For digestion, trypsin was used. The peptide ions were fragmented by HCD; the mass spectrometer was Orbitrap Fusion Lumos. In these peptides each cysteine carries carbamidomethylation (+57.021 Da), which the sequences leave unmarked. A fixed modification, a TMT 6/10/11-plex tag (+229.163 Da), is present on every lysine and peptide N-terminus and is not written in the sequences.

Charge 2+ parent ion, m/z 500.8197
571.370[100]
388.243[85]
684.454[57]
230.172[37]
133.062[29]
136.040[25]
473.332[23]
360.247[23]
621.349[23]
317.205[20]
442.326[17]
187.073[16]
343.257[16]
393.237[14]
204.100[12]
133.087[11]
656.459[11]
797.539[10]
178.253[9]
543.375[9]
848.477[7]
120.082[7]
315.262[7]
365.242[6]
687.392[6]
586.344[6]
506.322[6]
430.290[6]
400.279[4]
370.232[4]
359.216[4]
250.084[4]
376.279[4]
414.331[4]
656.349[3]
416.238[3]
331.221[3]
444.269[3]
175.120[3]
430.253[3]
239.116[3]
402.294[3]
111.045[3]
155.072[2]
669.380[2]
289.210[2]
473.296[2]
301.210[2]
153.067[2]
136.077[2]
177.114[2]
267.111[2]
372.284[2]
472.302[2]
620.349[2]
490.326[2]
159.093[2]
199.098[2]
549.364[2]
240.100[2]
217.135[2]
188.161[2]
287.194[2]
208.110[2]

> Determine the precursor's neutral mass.
999.625 Da. Working: subtract the proton mass 1.00728 from the m/z, then multiply by 2.

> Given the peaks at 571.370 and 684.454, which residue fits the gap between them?
The residue matching the gap of 113.084 is leucine or isoleucine (L/I), residue mass 113.084.

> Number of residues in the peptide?
7 residues long.

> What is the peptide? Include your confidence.
LVEIIAN
Chance of being right: 95%
Close rivals: n/a

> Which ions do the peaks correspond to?
  133.062 y1
  204.100 y2
  343.257 b1
  442.326 b2
  571.370 b3
  684.454 b4
  797.539 b5
  187.073 y2-NH3
  315.262 a1
  414.331 a2
  543.375 a3
  656.459 a4
  230.172 tag ion

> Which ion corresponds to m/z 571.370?
The signal at m/z 571.370 corresponds to b3, namely the first 3 residues (LVE), charge 1+.

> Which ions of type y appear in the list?
y1 and y2.